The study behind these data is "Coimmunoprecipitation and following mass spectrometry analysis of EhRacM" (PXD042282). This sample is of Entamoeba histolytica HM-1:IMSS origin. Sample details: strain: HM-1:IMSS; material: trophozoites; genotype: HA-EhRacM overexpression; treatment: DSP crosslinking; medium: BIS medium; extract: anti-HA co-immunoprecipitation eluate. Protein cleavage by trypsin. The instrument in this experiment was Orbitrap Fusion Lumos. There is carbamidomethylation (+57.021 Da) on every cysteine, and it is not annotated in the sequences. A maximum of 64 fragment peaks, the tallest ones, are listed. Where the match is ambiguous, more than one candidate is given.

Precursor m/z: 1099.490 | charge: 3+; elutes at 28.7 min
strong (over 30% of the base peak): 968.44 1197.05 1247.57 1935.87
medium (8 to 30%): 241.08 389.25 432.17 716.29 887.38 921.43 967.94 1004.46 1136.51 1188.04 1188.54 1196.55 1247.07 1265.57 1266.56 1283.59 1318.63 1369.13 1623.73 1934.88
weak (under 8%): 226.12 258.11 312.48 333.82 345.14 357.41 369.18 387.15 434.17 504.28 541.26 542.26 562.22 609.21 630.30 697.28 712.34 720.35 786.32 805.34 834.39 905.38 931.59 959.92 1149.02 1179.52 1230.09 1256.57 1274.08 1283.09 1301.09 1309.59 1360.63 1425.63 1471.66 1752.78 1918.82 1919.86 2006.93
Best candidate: SSQEETAATPSTTAPSQTQQESQSNSEDNKK 90%
Modifications: none
Matched intensity: 45%
Bonds covered: 11 of 30
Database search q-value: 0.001
Source protein: small monomeric GTPase (EHI_196530, C4MAI1)
Residues: 169-199
Peak assignments:
ion	m/z
y3	389.25
y4	504.28
y6	720.35
y7	834.39
y8	921.43
y10	1136.51
y11	1265.57
y17	1934.88
y17++	967.94
y22++	1196.55
y23++	1247.07
b4	432.17
b9	905.38
y22-NH3++	1188.04
y24-NH3++	1274.08
y25-NH3++	1309.59
b8-H2O	786.32
b9-H2O	887.38
int. SQE	345.14
int. QEE	387.15
int. PSQTQ	542.26
y22-NH3++ isotope	1188.54
y23++ isotope	1247.57
y11 isotope	1266.56
y17 isotope	1935.87